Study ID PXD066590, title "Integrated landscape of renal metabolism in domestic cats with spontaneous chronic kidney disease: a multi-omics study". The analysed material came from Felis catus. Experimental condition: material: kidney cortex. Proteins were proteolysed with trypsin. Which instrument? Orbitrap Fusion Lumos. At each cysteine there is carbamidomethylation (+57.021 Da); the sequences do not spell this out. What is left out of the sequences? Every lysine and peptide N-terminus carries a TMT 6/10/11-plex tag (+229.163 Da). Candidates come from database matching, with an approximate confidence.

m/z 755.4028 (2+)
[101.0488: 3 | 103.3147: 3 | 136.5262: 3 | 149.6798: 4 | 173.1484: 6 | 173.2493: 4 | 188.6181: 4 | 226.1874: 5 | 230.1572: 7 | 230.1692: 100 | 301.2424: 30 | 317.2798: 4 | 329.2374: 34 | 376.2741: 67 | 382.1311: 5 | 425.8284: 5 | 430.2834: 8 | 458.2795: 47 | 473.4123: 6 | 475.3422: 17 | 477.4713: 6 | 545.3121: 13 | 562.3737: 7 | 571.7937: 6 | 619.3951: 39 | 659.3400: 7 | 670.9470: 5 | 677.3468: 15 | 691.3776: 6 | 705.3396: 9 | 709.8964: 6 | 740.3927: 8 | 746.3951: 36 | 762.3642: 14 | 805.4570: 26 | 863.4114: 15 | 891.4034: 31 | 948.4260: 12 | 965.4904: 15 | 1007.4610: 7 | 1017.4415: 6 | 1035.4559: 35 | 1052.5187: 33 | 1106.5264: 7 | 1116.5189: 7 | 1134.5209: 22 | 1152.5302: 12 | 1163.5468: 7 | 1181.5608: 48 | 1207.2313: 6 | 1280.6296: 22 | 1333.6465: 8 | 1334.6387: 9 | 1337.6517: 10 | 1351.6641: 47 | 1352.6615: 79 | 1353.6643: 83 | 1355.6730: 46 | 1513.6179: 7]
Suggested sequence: VESCGEGSVK
Match probability: 0.99
Modifications: only the fixed ones; Chemical formula: C57[13C]8H110N14[15N]2O22S; Error: +0.0 ppm; Intensity explained: 62%; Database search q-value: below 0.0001; From protein: ADP-ribosyl cyclase/cyclic ADP-ribose hydrolase (BST1, A0ABI7YJ19); Position in protein: 230-239; Taxon: Felis catus; Residues whose order the peaks leave open: none
Identified fragments:
230.1692 → intact tag
301.2424 → a1
329.2374 → b1
376.2741 → y1
430.2834 → a2
458.2795 → b2
475.3422 → y2
545.3121 → b3
562.3737 → y3
619.3951 → y4
677.3468 → a4
705.3396 → b4
746.3951 → precursor-H2O++
762.3642 → b5
805.4570 → y6
863.4114 → a6
891.4034 → b6
948.4260 → b7
965.4904 → y7
1007.4610 → a8
1017.4415 → b8-H2O
1035.4559 → b8
1052.5187 → y8
1106.5264 → a9
1116.5189 → b9-H2O
1134.5209 → b9
1163.5468 → y9-H2O
1181.5608 → y9